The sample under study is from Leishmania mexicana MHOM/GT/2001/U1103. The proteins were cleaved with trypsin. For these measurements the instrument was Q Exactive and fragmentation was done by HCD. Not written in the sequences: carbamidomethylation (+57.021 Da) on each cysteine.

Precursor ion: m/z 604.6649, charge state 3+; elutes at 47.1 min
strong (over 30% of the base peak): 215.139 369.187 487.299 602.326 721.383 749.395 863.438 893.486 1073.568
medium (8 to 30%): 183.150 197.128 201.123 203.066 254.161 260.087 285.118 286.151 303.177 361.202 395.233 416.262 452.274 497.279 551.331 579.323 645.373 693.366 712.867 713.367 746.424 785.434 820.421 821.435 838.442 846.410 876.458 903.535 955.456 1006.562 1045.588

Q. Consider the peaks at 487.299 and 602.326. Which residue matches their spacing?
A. A difference of 115.027 is observed; it matches aspartate (D), residue mass 115.027.

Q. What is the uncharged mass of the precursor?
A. That works out to 1810.973 Da: (m/z − 1.00728) × 3.

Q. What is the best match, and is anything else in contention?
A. ELKPRDPLNFDALQR
Confidence in the match: very high

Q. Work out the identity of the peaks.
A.
ion	m/z
a(2)+	215.139
int. PR	254.161
y(2)-NH3+	286.151
y(2)+	303.177
b(6)-H2O++	361.202
int. PRD	369.187
y(3)+	416.262
y(4)+	487.299
int. PRDPL	579.323
y(5)+	602.326
int. PRDPLN	693.366
y(12)-NH3++	712.867
y(12)-NH3++ iso1	713.367
y(12)++	721.383
y(6)+	749.395
y(13)++	785.434
y(7)-NH3+	846.410
y(7)+	863.438
b(9)-H2O+	1045.588
y(9)+	1073.568

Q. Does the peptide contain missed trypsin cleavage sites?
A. Yes, 1: after R5.

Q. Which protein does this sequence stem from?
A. Uncharacterized protein (LMXM_11_0890, E9ANN3), residues 154 to 168.

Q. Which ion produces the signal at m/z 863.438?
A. mz=863.438; ion=y(7)+; description=the last 7 residues (NFDALQR), charge 1+

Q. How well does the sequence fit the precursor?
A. Error +2.1 ppm vs. calculated m/z 604.6636.